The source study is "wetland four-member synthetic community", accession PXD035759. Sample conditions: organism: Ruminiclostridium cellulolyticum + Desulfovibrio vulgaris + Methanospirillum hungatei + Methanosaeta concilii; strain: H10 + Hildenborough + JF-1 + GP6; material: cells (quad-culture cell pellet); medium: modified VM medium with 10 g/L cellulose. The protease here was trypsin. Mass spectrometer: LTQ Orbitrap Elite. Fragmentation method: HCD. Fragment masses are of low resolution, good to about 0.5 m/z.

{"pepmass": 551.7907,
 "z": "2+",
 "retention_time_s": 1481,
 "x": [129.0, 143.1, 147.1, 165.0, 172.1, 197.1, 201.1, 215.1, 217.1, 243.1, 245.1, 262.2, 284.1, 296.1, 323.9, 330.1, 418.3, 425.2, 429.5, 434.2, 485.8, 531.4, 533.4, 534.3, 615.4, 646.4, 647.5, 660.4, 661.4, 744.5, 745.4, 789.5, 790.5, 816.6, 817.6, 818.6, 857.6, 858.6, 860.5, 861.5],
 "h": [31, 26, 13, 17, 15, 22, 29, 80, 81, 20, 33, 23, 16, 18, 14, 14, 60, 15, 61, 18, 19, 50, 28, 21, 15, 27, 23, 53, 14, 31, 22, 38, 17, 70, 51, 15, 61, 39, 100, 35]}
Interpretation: EIAEELGVSR, confident
Chemical formula: C46H79N13O18
Calculated mass: 1101.5666 Da
Mass error: +0.2 ppm
Cleavages seen: 6 of 9
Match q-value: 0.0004
Precursor neutral mass: 1101.567 Da
Order not fixed by the main ion series: E1-I2, G7-V8, S9-R10
Explained peaks:
y8 860.5
a2 215.1
y4 418.3
y6 660.4
y5 531.4
y7 789.5
y8 iso1 861.5
y2 262.2
b2 243.1
b3-H2O 296.1
y7 iso1 790.5
b4-H2O 425.2
y6 iso1 661.4